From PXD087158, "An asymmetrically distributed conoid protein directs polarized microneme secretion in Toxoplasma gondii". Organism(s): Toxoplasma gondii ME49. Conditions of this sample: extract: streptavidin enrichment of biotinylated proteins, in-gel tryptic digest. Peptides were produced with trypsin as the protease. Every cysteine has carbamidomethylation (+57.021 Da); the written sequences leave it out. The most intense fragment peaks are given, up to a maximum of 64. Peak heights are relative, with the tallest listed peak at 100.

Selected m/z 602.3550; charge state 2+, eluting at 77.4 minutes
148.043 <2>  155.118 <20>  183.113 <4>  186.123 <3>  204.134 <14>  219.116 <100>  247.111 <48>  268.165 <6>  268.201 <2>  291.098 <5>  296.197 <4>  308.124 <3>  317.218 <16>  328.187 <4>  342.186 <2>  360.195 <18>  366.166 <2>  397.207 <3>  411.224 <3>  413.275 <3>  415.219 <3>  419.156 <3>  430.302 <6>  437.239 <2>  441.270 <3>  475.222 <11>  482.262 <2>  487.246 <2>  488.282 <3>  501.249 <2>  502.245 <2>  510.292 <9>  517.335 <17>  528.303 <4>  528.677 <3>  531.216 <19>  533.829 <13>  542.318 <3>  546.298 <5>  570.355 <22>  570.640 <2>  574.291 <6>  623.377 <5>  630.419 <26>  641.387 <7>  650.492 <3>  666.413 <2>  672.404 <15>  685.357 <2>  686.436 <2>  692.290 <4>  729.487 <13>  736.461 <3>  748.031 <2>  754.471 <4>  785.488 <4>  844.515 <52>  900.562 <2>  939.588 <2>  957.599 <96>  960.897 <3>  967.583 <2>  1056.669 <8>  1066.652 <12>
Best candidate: M(+15.99)VLDVISLLGK (very strong, 99%)
Mods: oxidation on M1
Formula: C54H98N12O16S
Calculated monoisotopic mass: 1202.6944 Da
Mass error: +0.8 ppm
Matched intensity: 75%
Cleavages seen: 9 of 10
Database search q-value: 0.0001
Protein: Serine/threonine-protein phosphatase T (TGME49_312200, A0A125YH76)
Protein positions: 263-273
Labelled peaks: 204.13 is y2 +GK; 317.22 is y3 +L; 430.30 is y4 +L; 517.34 is y5 +S; 630.42 is y6 +I; 729.49 is y7 +V; 844.52 is y8 +D; 957.60 is y9 +L; 1056.67 is y10 +V; 247.11 is b2 +M(+15.99)V; 360.20 is b3 +L; 475.22 is b4 +D; 574.29 is b5 +V; 186.12 is y2-H2O; 413.28 is y4-NH3; 939.59 is y9-H2O; 183.11 is b2-CH4SO; 296.20 is b3-CH4SO; 342.19 is b3-H2O; 411.22 is b4-CH4SO; 510.29 is b5-CH4SO; 623.38 is b6-CH4SO; 219.12 is a2; 546.30 is a5; 570.36 is precursor-CH4SO++; 328.19 is internal VLD; 415.22 is internal DVIS; 441.27 is internal LDVI